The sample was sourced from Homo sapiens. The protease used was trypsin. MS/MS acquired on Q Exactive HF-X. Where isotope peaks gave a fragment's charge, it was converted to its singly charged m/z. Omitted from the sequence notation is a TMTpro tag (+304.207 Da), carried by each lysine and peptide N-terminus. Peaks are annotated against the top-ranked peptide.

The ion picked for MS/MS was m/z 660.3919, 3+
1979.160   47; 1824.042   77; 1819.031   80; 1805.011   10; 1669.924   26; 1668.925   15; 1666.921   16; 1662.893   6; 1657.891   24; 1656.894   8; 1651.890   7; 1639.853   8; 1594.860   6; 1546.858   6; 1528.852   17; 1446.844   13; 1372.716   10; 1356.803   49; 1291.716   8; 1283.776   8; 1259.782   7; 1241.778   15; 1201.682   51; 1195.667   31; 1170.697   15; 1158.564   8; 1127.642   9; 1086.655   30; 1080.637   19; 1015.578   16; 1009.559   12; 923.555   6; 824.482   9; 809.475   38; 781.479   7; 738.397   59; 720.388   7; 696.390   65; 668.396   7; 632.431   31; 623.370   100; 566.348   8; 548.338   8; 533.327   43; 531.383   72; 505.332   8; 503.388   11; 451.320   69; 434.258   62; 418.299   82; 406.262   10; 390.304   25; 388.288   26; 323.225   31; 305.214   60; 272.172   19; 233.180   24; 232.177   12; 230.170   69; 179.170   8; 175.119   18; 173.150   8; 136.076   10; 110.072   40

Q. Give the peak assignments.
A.
136.076: Imm-Y
305.214: cleaved tag
406.262: a1
434.258: b1
451.320: y1
505.332: a2
533.327: b2
548.338: y2-H2O
566.348: y2
623.370: y3
668.396: a3
696.390: b3
720.388: y4-H2O
738.397: y4
781.479: a4
809.475: b4
824.482: internal YIKN(deam)
1170.697: y5
1241.778: b5
1283.776: y6
1356.803: b6
1446.844: y7
1528.852: b8
1979.160: precursor

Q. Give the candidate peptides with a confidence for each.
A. EVYIKN(deam)GDK
Estimated probability: 99%

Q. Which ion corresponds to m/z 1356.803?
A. Peak m/z 1356.803 -> b6: the first 6 residues (EVYIKN), charge 1+.

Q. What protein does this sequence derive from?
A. Complement factor B (CFB, P00751), residues 644 to 652.